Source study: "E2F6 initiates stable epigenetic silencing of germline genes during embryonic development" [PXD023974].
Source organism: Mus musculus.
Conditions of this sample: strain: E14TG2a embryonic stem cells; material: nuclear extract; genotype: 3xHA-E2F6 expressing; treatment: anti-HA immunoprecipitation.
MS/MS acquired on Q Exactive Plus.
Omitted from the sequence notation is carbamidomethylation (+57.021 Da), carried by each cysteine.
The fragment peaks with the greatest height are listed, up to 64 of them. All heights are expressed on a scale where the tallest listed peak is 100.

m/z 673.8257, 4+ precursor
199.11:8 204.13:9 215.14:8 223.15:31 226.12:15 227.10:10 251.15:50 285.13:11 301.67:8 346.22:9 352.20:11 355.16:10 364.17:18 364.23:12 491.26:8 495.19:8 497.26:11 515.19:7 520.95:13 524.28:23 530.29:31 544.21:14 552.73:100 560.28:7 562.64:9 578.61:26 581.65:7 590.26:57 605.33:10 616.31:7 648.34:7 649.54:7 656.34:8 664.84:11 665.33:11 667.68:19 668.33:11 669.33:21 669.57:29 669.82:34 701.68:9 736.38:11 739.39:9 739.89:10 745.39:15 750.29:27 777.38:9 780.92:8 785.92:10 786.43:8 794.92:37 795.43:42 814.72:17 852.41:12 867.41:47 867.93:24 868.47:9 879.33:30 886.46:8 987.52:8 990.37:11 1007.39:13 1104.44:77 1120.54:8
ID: HLITHTGSKQEKEVPQECPECGK
Confidence in the match: 99%
Mods: only the fixed ones | Formula: C112H182N34O39S2 | Monoisotopic mass: 2691.2745 Da | Error: -0.3 ppm | Share of listed intensity explained: 73% | Source protein: Zinc finger and SCAN domain-containing protein 10 (Zscan10, Q3URR7) | Position in protein: 711-733 | Species: Mus musculus | Order taken from the database: T4-H5, G7-E13, P19-E20, G22-K23
Marked peaks: 199.11 -> internal PE-CO, 204.13 -> y2, 215.14 -> internal IT, 223.15 -> a2, 226.12 -> internal PQ, 227.10 -> internal PE, 251.15 -> b2, 301.67 -> b5 2+, 346.22 -> b3-H2O, 352.20 -> b6 2+, 355.16 -> internal PQE, 364.17 -> y3, 364.23 -> b3, 495.19 -> y8-H2O 2+, 497.26 -> b13 3+, 515.19 -> internal PQEC, 530.29 -> b14 3+, 544.21 -> y9-NH3 2+, 552.73 -> y9 2+, 562.64 -> b15 3+, 590.26 -> y5, 605.33 -> b16 3+, 648.34 -> b17 3+, 669.33 -> parent-H2O 4+, 669.57 -> parent-NH3 4+, 669.82 -> parent-NH3 4+ M+1, 701.68 -> b18 3+, 736.38 -> b13-H2O 2+, 745.39 -> b13 2+, 750.29 -> y6, 785.92 -> b14-H2O 2+, 786.43 -> b14-H2O 2+ M+1, 794.92 -> b14 2+, 795.43 -> b14 2+ M+1, 814.72 -> y21 3+, 852.41 -> y22 3+, 879.33 -> y7, 990.37 -> y8-NH3, 1007.39 -> y8, 1104.44 -> y9